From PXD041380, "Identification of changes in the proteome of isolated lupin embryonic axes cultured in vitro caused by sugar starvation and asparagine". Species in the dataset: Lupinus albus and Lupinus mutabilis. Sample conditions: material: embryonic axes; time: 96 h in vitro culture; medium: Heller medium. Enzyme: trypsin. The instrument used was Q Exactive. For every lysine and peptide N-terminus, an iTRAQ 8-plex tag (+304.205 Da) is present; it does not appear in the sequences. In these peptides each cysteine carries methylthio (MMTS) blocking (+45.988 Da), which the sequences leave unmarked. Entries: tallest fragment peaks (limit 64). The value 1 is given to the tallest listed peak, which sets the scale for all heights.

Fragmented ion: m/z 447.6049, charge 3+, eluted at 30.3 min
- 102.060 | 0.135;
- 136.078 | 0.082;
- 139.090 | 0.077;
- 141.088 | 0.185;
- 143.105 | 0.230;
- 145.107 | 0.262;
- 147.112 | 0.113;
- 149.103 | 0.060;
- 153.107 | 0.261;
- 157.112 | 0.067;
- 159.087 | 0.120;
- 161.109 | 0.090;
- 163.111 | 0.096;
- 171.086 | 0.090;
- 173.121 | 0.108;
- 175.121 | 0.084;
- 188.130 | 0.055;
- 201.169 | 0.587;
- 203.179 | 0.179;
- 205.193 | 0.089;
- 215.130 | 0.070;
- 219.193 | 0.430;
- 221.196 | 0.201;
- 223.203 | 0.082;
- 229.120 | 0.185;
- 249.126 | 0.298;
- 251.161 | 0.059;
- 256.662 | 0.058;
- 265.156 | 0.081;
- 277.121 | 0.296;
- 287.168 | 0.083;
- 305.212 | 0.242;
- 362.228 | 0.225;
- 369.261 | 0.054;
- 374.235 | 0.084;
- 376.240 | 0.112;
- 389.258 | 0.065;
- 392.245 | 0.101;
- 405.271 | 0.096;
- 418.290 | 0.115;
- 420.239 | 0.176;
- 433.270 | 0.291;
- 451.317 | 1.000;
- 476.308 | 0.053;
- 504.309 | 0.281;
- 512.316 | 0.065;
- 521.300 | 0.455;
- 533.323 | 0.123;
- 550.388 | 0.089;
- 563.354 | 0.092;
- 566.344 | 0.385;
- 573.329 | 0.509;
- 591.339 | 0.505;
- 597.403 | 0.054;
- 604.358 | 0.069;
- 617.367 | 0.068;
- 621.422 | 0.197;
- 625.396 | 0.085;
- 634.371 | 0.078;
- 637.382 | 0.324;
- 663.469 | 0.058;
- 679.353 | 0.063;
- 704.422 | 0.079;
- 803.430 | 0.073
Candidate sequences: {"GAASIADK": 0.99}
Mods: only the fixed ones
Formula: C44[13C]14H101N15[15N]2O18
Theoretical neutral mass: 1339.7921 Da
Intensity explained: 34%
Cleavages seen: 6 of 7
Order taken from the database: G1-A2
Annotation: 451.317 (y1), 573.329 (b4-18), 591.339 (b4), 566.344 (y2), 637.382 (y3), 433.270 (b2), 504.309 (b3), 305.212 (cleaved tag), 405.271 (a2), 704.422 (b5), 476.308 (a3)